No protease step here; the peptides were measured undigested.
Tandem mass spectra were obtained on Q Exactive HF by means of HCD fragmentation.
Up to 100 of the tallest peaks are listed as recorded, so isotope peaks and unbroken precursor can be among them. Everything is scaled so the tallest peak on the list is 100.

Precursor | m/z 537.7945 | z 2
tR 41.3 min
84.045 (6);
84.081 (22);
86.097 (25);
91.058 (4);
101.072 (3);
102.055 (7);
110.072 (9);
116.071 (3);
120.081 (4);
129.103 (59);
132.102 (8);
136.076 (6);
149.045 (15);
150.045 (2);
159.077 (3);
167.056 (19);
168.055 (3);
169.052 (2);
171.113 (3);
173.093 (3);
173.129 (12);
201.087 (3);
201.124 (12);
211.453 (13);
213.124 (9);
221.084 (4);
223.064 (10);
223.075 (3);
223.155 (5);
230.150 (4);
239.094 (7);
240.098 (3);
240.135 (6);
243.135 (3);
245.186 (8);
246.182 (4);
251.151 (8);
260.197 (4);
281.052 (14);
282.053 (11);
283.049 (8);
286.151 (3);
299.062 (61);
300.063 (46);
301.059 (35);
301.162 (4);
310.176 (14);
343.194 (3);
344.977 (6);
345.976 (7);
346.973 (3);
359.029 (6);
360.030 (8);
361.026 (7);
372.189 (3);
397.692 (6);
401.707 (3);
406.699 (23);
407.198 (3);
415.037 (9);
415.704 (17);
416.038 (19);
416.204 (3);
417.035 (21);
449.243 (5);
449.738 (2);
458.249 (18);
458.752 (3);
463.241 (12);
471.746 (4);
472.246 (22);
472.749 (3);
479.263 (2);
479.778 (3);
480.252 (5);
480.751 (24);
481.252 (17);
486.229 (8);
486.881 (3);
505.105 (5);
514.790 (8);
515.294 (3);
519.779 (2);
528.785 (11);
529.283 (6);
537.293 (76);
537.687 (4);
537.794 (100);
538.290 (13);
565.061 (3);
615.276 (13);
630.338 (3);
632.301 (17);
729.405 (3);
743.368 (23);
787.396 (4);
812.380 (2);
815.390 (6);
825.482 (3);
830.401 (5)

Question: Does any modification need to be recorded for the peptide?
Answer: No, none.

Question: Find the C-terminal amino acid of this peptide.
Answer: L/I, leucine or isoleucine.

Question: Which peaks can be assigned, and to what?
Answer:
* 84.045 = imm. E-H2O
* 84.081 = imm. K-NH3
* 86.097 = imm. L/I
* 102.055 = imm. E
* 132.102 = y1
* 245.186 = y2
* 286.151 = b2
* 372.189 = b6 2+
* 406.699 = b7-H2O 2+
* 407.198 = b7-H2O 2+ isotope
* 415.704 = b7 2+
* 416.204 = b7 2+ isotope
* 463.241 = b8-H2O 2+
* 472.246 = b8 2+
* 472.749 = b8 2+ isotope
* 486.229 = b4
* 528.785 = parent-H2O 2+
* 529.283 = parent-H2O 2+ isotope
* 537.794 = parent 2+
* 615.276 = b5
* 743.368 = b6
* 830.401 = b7

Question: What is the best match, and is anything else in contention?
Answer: REAEEKSLL 0.98

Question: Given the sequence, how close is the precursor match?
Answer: Theoretical m/z = 537.7931, thus error = +2.6 ppm.

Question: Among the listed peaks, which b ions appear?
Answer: b2, b4, b5, b6, b7 and b8.